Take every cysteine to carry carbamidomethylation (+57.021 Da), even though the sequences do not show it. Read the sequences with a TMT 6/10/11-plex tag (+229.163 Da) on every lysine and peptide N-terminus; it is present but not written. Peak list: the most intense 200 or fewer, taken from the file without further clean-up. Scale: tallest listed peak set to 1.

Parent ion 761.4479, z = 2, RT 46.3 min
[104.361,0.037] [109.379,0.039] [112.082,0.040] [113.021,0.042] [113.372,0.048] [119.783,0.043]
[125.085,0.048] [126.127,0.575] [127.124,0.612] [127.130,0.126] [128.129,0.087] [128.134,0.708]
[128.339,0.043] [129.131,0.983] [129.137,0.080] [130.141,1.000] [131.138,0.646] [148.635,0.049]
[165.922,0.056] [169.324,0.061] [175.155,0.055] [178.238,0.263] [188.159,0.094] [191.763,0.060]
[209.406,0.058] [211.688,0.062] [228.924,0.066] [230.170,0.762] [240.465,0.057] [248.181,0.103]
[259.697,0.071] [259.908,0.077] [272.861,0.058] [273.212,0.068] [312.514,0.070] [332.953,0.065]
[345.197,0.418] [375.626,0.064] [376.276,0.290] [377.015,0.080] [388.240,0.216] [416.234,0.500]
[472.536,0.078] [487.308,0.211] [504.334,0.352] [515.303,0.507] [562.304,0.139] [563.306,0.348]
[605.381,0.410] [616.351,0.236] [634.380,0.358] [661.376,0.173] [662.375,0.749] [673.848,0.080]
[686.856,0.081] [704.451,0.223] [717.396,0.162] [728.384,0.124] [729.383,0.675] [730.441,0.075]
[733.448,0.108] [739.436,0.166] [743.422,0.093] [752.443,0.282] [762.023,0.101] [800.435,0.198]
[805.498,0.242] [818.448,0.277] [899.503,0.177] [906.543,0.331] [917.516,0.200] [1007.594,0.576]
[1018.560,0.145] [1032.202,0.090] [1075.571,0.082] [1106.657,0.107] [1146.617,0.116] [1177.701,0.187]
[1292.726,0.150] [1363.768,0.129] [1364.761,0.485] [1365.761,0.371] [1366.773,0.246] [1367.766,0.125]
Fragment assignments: tag reporter (130.141), tag reporter (129.131), whole tag (230.170), tag reporter (128.134), tag reporter (131.138), tag reporter (127.124), y8 (1007.594), tag reporter (126.127), b3 (515.303), b2 (416.234), b1 (345.197), y4 (605.381), y3 (504.334), y7 (906.543), y1 (376.276), p-H2O^2 (752.443), b6 (818.448), y6 (805.498), b4 (616.351), y5 (704.451), a2 (388.240), a3 (487.308), b7 (917.516), b6-H2O (800.435), y10 (1177.701), b7-H2O (899.503), b5 (717.396), b8 (1018.560), tag reporter (127.130), b10 (1146.617), y9 (1106.657), tag reporter (128.129), tag reporter (129.137)
Peptide call: DAVTTTVTGAK
Confidence: confident
PTMs: only the fixed ones
Source protein: Perilipin (PLIN2, A0ABI7YFT5)
Organism: Felis catus
Measured neutral mass: 1520.881 Da
Order taken from the database: G9-A10

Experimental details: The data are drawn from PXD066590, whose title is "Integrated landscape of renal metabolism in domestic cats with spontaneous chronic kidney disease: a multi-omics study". This sample is of Felis catus origin. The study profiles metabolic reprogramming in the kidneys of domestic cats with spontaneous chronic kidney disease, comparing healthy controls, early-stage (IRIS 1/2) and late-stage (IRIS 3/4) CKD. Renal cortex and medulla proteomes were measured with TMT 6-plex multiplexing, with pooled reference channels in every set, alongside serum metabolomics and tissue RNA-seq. Recorded for this sample: material: kidney cortex. Enzymatic digestion was performed using trypsin. Analysis was carried out on Orbitrap Fusion Lumos.